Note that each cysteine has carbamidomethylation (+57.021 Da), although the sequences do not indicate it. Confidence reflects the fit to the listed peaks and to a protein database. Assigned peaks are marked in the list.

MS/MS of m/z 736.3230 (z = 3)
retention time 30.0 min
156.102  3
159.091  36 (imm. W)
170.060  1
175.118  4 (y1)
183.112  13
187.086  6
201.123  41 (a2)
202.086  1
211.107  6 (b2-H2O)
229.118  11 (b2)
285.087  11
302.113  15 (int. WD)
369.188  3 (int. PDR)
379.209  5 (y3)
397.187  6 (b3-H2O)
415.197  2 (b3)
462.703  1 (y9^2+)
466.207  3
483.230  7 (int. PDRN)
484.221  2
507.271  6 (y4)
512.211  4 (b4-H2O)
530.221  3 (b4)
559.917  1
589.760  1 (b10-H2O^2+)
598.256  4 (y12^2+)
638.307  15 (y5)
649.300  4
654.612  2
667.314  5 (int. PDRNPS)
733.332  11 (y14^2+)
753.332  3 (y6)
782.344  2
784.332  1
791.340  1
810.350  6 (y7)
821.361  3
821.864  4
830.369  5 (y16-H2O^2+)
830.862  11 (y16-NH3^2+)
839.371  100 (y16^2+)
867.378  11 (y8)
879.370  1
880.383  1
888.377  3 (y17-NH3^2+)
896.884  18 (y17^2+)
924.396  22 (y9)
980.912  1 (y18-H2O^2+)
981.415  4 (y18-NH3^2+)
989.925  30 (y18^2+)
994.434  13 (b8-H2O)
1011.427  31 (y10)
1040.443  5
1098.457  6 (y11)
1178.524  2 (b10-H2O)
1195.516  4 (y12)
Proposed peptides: {"EVWDPDRNPSSGGGDMQGFR": "confident"}
Modified residues: none; Calculated mass: 2205.9498 Da; Error: -1.2 ppm; Matched intensity: 87%; Bonds covered: 15 of 19; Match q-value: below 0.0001; Source protein: Nucleoplasmin core domain-containing protein (NEZAVI_LOCUS12757, A0A9P0HKI7); Protein positions: 18-37; Taxon: Nezara viridula; Measured neutral mass: 2205.947 Da; Order not fixed by the main ion series: E1-V2, P5-D6, R7-N8, G18-F19

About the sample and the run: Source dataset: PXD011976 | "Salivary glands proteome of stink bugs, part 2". In terms of species, the sample is from Nezara viridula. Recorded for this sample: material: salivary glands; sex and stage: mature female; extract: soluble protein extract, trypsin digest. The proteins were cleaved with trypsin. Instrument of acquisition: Q Exactive Plus.